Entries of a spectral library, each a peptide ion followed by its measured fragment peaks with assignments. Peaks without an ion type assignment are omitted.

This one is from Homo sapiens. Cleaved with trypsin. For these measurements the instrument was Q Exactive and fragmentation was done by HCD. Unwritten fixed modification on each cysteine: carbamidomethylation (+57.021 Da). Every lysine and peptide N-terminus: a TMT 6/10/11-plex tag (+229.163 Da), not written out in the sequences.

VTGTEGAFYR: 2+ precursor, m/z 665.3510
120.081  303 = immonium F
136.075  273 = immonium Y
158.092  119 = y_1-NH3
175.118  481 = y_1
230.169  1000 = cleaved tag
283.143  88 = internal FY-CO
301.243  307 = a_1
311.138  49 = internal FY
321.155  217 = y_2-NH3
329.238  352 = b_1
338.181  71 = y_2
430.284  104 = b_2
468.222  97 = y_3-NH3
487.307  92 = b_3
570.342  55 = b_4-H2O
588.354  105 = b_4
613.308  389 = y_5
717.396  156 = b_5
774.417  446 = b_6
817.459  174 = a_7
845.455  483 = b_7
900.421  132 = y_8
964.527  74 = a_8
992.521  189 = b_8
1001.465  414 = y_9
Estimated confidence: near certain, 99%

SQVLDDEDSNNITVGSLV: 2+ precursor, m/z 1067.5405
173.129  298 = internal TV-CO
201.124  201 = internal TV
230.170  218 = cleaved tag
240.134  191 = internal TVG-H2O
245.077  109 = internal DE
258.145  93 = internal TVG
317.203  135 = b_1
360.104  117 = internal DDE
445.261  461 = b_2
475.131  99 = internal DDED
516.335  247 = a_3
527.298  100 = b_3-NH3
544.330  1000 = b_3
657.414  854 = b_4
772.441  851 = b_5
887.468  847 = b_6
1016.510  482 = b_7
1131.538  805 = b_8
1200.561  133 = b_9-H2O
1218.570  323 = b_9
1332.611  306 = b_10
1429.637  110 = b_11-NH3
1446.655  464 = b_11
Estimated confidence: near certain, 99%

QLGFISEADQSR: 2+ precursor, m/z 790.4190
120.081  52 = immonium F
158.092  147 = y_1-NH3
175.119  238 = y_1
230.170  939 = cleaved tag
245.125  56 = y_2-NH3
262.151  56 = y_2
330.233  446 = a_1
358.228  872 = b_1
372.199  72 = y_3-H2O
373.183  54 = y_3-NH3
390.209  1000 = y_3
443.316  125 = a_2
471.312  210 = b_2
528.335  187 = b_3
576.274  193 = y_5
647.410  50 = a_4
675.403  312 = b_4
781.908  61 = precursor-NH3(2+)
788.484  202 = b_5
792.347  79 = y_7
875.525  61 = b_6
905.432  135 = y_8
1004.559  64 = b_7
1052.497  67 = y_9
1109.524  269 = y_10
1190.623  171 = b_9
1222.602  255 = y_11
Estimated confidence: near certain, 99%